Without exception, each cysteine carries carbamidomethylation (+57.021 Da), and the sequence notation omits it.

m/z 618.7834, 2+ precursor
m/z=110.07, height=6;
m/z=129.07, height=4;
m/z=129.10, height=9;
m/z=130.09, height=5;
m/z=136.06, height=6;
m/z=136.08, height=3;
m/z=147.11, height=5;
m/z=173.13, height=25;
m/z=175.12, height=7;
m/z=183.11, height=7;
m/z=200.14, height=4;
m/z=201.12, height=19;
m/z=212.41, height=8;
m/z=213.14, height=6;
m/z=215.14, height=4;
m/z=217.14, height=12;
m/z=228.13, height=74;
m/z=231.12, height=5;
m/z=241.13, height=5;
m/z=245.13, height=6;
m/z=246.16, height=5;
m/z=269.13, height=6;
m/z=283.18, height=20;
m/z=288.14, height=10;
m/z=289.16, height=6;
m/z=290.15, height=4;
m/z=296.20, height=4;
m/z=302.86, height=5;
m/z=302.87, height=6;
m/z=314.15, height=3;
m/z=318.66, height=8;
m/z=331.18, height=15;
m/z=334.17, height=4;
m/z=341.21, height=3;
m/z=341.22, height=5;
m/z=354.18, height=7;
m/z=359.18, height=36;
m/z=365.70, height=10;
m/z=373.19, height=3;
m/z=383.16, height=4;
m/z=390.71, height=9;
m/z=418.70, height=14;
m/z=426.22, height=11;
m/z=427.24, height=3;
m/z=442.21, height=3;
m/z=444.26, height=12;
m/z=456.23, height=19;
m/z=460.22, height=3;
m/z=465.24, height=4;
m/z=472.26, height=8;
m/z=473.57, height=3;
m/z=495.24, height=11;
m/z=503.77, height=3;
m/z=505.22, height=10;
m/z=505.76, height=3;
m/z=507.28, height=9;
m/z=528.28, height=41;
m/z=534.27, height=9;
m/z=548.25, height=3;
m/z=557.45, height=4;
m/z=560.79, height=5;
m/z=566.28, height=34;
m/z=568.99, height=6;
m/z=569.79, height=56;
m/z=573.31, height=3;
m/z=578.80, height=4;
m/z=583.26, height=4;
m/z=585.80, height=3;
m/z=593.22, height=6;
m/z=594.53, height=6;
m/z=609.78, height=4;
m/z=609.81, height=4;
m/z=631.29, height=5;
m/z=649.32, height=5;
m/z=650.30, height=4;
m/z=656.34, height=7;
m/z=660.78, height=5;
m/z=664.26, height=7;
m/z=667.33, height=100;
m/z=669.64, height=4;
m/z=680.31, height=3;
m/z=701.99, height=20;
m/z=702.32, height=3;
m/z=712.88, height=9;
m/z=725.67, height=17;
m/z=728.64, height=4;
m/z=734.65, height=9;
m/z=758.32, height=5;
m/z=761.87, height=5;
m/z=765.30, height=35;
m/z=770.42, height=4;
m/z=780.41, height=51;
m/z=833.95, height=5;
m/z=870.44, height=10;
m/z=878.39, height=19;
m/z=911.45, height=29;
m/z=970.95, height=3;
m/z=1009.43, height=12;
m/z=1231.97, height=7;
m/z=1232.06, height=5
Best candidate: AGVMITAS[+79.9663]HNR (prob. 0.99)
Mods: phosphorylation on S8
Chemical formula: C47H82N17O18PS
Matched intensity: 59%
Backbone bonds with an ion: 10 of 10
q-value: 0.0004
Species: Homo sapiens
Cleavage: one end was not made by the enzyme
Residues the ladder does not order: none
Ion assignments: Imm-H 110.07; b2 129.07; y1 175.12; a3 200.14; internal-IT 215.14; internal-MI-CO 217.14; b3 228.13; internal-VM 231.12; internal-MI 245.13; internal-GVM 288.14; y2 289.16; a4 331.18; y6-H3PO4++ 334.17; b4 359.18; y6++ 383.16; y7-H3PO4++ 390.71; y3 426.22; a5 444.26; y8-H3PO4++ 456.23; b5 472.26; y4-H3PO4 495.24; y8++ 505.22; y9-H3PO4++ 505.76; y10-H3PO4++ 534.27; y5-H3PO4 566.28; precursor-H3PO4++ 569.79; b6 573.31; y10++ 583.26; y4 593.22; precursor-H2O++ 609.78; y5 664.26; y6-H3PO4 667.33; y6 765.30; y7-H3PO4 780.41; y7 878.39; y8-H3PO4 911.45; y8 1009.43

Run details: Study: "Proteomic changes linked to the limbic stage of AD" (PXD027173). The sample was sourced from Homo sapiens. Sample conditions: material: brain tissue, entorhinal cortex; clinical group: Alzheimer's disease (Braak stage III-IV); extract: Fe(III)-IMAC phosphopeptide enrichment. The enzyme used for digestion was trypsin. Fragmentation: HCD; instrument: Q Exactive HF.